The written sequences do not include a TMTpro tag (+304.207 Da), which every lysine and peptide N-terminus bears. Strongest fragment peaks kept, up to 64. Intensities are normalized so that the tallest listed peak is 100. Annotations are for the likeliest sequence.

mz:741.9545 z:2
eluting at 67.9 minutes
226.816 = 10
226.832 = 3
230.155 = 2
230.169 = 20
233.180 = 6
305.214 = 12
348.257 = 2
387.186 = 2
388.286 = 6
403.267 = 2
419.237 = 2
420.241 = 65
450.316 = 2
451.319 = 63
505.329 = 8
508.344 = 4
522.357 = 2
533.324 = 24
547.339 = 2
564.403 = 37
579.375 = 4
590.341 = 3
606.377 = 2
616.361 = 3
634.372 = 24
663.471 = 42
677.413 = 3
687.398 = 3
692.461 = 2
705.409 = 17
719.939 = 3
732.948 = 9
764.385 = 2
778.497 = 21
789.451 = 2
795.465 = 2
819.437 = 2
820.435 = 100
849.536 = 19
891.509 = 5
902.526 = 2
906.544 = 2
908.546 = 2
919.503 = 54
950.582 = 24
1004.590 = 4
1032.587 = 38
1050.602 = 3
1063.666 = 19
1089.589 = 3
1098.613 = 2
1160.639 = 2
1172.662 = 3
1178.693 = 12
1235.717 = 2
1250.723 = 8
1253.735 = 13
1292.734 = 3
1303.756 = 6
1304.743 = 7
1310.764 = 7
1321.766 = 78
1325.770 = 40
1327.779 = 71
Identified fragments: 451.319 y1 +K; 564.403 y2 +L; 663.471 y3 +V; 778.497 y4 +D; 849.536 y5 +A; 950.582 y6 +T; 1063.666 y7 +I; 420.241 b1 +D; 533.324 b2 +I; 634.372 b3 +T; 705.409 b4 +A; 820.435 b5 +D; 919.503 b6 +V; 1032.587 b7 +L; 616.361 b3-H2O; 687.398 b4-H2O; 505.329 a2; 606.377 a3; 677.413 a4; 891.509 a6; 1004.590 a7; 732.948 precursor-H2O^2; 387.186 TADV internal; 305.214 intact tag
Best hit: DITADVLK (very high, 99%)
Calculated mass: 1481.8950 Da
Bonds covered: 7 of 7
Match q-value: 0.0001
Precursor neutral mass: 1481.894 Da
Residues whose order the peaks leave open: none

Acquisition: Peptides were generated by digestion with trypsin. The instrument used was Orbitrap Fusion Lumos.